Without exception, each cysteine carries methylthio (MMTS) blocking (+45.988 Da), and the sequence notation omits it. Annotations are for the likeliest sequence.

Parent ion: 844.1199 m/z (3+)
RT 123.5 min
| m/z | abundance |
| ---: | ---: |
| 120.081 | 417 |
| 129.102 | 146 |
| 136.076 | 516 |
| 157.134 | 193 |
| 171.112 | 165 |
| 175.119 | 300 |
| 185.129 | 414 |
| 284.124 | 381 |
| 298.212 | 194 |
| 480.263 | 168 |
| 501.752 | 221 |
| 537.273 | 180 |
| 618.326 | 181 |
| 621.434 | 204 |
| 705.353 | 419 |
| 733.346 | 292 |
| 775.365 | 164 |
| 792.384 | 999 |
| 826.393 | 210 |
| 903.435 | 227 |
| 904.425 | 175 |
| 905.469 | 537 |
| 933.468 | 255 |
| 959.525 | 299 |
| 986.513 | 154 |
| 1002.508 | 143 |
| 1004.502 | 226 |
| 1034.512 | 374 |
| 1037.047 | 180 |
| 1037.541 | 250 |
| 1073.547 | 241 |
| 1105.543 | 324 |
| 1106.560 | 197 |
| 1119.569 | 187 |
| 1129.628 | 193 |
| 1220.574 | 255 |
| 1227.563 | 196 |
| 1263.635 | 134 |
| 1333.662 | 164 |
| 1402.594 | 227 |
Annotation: y1 = 175.12, y5 = 618.33, y6 = 705.35, y7 = 792.38, y8 = 905.47, y9 = 1034.51, y10 = 1105.54, b2 = 185.13, b3 = 298.21, b6 = 621.43, y7-NH3 = 775.37, a2 = 157.13
Rank 1: ALLPLLLESSTESAAEISSNSLER (prob. 90%)
Mods: none; Elemental formula: C108H184N28O41; Monoisotopic mass: 2529.3174 Da; Precursor mass error: +8.1 ppm; Explained intensity: 40%; Bonds covered: 10 of 23; Order taken from the database: A1-L2, P4-L6, L7-A14, N20-E23

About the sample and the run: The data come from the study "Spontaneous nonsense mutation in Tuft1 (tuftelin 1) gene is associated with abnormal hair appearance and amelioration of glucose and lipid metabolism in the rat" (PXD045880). The sample under study is from Rattus norvegicus. Sample conditions: strain: BXH6 recombinant inbred; material: liver; genotype: wild type. enzyme=trypsin. Which instrument and fragmentation? Orbitrap Exploris 480 and HCD.